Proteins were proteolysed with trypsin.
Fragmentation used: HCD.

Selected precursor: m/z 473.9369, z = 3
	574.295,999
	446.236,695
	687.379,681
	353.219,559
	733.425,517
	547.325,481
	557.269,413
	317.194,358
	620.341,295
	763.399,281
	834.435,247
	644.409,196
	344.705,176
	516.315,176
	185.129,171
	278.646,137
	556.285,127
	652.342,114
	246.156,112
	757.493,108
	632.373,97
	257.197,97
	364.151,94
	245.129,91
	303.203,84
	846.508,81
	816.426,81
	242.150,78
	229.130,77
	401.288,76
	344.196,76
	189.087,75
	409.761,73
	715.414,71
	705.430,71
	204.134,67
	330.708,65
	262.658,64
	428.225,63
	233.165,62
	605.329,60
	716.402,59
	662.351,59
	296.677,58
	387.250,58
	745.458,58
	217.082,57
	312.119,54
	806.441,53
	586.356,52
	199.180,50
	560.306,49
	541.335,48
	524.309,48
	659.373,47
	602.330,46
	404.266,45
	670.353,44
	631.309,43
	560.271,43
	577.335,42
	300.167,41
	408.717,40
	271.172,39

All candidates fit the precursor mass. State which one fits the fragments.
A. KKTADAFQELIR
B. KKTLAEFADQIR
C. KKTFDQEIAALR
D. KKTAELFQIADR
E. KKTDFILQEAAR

E
b and y ions that find a matching peak: 2 for A, 2 for B, 2 for C, 2 for D and 10 for E.

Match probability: 99%
Assigned peaks: 189.087 internal TD-CO; 217.082 internal TD; 229.130 y2-NH3; 242.150 internal LQ; 246.156 y2; 257.197 b2; 278.646 y5-H2O(2+); 300.167 y3-NH3; 317.194 y3; 344.196 y6(2+); 364.151 internal TDF; 428.225 y4-H2O; 446.236 y4; 556.285 y5-H2O; 557.269 y5-NH3; 574.295 y5; 602.330 b5-H2O; 620.341 b5; 670.353 y6-NH3; 687.379 y6; 705.430 a6; 715.414 b6-H2O; 716.402 b6-NH3; 733.425 b6; 846.508 b7
Probable second peptide in the scan: IATDPFVGK, 2+, precursor 474.26. Ions: 185.129 b2; 204.134 y2; 303.203 y3; 547.325 y5; 662.351 y6; 763.399 y7; 834.435 y8